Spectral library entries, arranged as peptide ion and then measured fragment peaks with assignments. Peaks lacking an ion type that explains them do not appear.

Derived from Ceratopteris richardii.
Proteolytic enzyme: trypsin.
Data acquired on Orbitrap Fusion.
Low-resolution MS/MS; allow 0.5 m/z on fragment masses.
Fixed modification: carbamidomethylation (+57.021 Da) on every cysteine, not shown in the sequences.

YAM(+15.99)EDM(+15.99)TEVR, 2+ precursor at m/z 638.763
(504.37,21) y(4)+,
(521.75,100) y(8)++,
(626.05,70) b(5)+,
(627.14,32) b(5)+ M+1,
(629.80,90) precursor-H2O++,
(766.34,31) y(6)+,
(895.24,60) y(7)+
Match confidence: 0.99

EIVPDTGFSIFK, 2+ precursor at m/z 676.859
(215.15,6) a(2)+,
(243.09,8) b(2)+,
(294.23,2) y(2)+,
(342.24,11) b(3)+,
(494.25,2) y(4)+,
(506.39,82) y(9)++,
(555.89,26) y(10)++,
(641.23,2) y(5)+,
(667.97,10) precursor-H2O++,
(799.46,4) y(7)+,
(914.45,3) y(8)+,
(1011.54,100) y(9)+,
(1012.54,43) y(9)+ M+1,
(1110.60,10) y(10)+,
(1111.54,5) y(10)+ M+1
Match confidence: 0.99

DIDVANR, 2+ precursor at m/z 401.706
(201.12,37) a(2)+,
(229.11,28) b(2)+,
(289.10,3) y(2)+,
(344.13,13) b(3)+,
(360.21,25) y(3)+,
(361.27,3) y(3)+ M+1,
(392.81,20) precursor-H2O++,
(415.24,4) a(4)+,
(443.13,17) b(4)+,
(444.15,5) b(4)+ M+1,
(459.24,10) y(4)+,
(460.31,2) y(4)+ M+1,
(514.22,3) b(5)+,
(557.26,2) y(5)-NH3+,
(574.27,100) y(5)+,
(575.28,26) y(5)+ M+1
Match confidence: 0.99